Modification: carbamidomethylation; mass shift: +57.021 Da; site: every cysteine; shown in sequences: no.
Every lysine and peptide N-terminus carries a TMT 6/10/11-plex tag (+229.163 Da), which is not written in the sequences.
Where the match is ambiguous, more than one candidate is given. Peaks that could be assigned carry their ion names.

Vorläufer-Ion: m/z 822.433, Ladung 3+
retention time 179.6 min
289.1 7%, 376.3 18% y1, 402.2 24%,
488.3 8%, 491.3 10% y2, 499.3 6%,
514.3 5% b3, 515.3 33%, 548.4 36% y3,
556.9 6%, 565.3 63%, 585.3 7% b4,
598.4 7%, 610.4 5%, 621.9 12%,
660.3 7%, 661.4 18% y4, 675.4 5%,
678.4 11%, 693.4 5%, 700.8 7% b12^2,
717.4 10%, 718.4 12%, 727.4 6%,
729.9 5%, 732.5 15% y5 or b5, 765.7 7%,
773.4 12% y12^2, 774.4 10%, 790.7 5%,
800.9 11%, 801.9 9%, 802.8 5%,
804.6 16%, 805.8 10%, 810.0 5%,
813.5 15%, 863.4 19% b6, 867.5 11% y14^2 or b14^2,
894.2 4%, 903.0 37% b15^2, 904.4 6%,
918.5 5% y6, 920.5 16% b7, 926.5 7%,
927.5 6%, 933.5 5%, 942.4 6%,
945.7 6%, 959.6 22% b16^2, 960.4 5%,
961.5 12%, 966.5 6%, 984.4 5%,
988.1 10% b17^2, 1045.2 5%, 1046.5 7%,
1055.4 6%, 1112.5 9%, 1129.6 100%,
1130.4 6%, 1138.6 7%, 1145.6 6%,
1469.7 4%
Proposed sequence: NGIAFMGPPSQAM[Oxidation]WALGDK (firm)
Modified residues: oxidation on M13
Calculated mass: 2464.2649 Da
Cleavages seen: 10 of 18
Organism: Homo sapiens
Observed mass: 2464.277 Da
Order taken from the database: N1-I3, F5-M6, P8-A12, W14-A15

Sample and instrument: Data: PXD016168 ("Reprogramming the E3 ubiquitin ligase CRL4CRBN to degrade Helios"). The biological source of the sample is Homo sapiens. Digestion: trypsin. The instrument was Orbitrap Fusion Lumos, and the fragmentation method was CID. MS2 resolution: low (0.5 m/z tolerance).